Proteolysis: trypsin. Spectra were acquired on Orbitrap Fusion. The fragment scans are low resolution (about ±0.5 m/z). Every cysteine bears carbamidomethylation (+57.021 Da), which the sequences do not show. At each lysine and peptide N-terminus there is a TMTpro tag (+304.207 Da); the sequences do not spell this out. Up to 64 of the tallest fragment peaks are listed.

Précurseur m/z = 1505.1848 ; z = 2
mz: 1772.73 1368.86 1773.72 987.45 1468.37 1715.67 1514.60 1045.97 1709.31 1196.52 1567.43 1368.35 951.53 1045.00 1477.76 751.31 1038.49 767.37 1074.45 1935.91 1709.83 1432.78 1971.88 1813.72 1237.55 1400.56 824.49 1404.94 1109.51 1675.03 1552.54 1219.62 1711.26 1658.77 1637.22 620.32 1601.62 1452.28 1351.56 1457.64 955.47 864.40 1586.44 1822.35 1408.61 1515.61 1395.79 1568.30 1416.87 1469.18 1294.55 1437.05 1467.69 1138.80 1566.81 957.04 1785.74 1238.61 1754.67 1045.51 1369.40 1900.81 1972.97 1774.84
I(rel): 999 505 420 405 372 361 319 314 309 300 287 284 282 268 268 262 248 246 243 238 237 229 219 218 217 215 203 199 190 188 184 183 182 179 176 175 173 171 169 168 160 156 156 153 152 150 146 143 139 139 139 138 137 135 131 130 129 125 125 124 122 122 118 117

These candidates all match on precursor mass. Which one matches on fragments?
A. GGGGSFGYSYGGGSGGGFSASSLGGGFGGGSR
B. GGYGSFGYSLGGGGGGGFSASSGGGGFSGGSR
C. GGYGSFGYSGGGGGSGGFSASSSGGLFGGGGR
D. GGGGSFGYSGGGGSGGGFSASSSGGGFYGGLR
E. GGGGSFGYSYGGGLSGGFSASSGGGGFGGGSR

A, peptide GGGGSFGYSYGGGSGGGFSASSLGGGFGGGSR. The b and y ion matches total 27 for A, 0 for B, 19 for C, 7 for D and 16 for E.

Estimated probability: 99%
Ions assigned: 1772.73 y22; 1773.72 y22 isotope; 987.45 b8; 1715.67 y21; 1514.60 y18; 1196.52 y14; 951.53 y11; 751.31 y9; 1038.49 y12; 767.37 b6; 1074.45 b9; 1935.91 y23; 1971.88 b20; 1813.72 b18; 1237.55 b10; 1400.56 y16; 824.49 b7; 1109.51 y13; 1552.54 b15; 1219.62 b10-H2O; 1658.77 y20; 620.32 b5; 1601.62 y19; 1351.56 b12; 1457.64 y17; 864.40 y10; 1408.61 b13; 1515.61 y18 isotope; 1294.55 b11; 1467.69 a14; 1785.74 a18; 1238.61 b10 isotope; 1900.81 b19; 1972.97 b20 isotope